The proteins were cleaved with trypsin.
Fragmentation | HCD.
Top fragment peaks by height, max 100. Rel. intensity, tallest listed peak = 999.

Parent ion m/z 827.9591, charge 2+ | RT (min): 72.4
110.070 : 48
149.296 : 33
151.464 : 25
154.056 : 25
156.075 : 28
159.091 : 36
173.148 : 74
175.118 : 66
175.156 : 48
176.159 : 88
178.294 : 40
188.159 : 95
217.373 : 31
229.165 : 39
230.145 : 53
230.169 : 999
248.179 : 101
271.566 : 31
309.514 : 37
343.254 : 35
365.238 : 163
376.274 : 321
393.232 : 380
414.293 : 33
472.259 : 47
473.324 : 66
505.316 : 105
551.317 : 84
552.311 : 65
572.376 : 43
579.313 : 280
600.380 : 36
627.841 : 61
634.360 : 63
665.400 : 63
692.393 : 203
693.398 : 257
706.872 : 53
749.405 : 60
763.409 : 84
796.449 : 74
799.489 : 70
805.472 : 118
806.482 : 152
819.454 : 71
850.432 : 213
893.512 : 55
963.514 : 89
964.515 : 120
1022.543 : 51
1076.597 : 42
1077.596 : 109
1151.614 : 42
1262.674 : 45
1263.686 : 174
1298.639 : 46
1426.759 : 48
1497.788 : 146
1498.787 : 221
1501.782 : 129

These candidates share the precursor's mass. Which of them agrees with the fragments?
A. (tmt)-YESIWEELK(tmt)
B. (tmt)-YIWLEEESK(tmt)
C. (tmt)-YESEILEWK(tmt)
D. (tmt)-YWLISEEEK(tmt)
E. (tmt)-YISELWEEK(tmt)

(tmt)-YWLISEEEK(tmt), labeled D.

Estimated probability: 0.99
Fragment ions: 159.091 -> Imm-W; 230.169 -> whole tag; 365.238 -> a1; 376.274 -> y1; 393.232 -> b1; 505.316 -> y2; 551.317 -> a2; 579.313 -> b2; 634.360 -> y3; 692.393 -> b3; 805.472 -> b4; 850.432 -> y5; 963.514 -> y6; 1076.597 -> y7; 1262.674 -> y8